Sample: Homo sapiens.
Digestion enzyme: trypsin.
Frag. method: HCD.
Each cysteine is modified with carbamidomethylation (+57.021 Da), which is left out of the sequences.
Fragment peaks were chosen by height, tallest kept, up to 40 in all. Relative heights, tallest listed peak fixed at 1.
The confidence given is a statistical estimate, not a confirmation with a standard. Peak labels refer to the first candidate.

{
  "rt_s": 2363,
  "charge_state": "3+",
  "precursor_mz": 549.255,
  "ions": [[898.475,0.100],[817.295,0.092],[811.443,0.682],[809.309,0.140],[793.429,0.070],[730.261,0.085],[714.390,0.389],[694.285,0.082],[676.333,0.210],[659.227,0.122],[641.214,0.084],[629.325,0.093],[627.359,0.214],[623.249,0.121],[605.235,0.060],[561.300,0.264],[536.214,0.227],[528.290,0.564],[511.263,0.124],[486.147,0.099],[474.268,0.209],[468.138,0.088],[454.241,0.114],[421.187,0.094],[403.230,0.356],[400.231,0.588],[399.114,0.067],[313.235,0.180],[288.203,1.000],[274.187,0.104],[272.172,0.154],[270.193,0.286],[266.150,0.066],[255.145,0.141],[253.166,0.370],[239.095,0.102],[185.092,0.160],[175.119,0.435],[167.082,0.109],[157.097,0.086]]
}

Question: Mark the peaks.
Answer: 175.119 = y1, 272.172 = y2, 400.231 = y4, 528.290 = y5, 627.359 = y6, 714.390 = y7, 811.443 = y8, 898.475 = y9, 255.145 = y2-17, 511.263 = y5-17, 793.429 = y8-18, 399.114 = b4-17, 486.147 = b5-17, 659.227 = b7-18, 730.261 = b8-18, 817.295 = b9-18, 157.097 = SP-28 internal, 167.082 = SP-18 internal, 185.092 = SP internal

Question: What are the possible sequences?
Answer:
  QDDGSSSASPSVQGAPR [very high, 99%]

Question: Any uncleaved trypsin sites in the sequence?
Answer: Missed cleavages: none.

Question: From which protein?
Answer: WAS protein family homolog 6 (WASH6P, Q9NQA3), residues 319 to 335.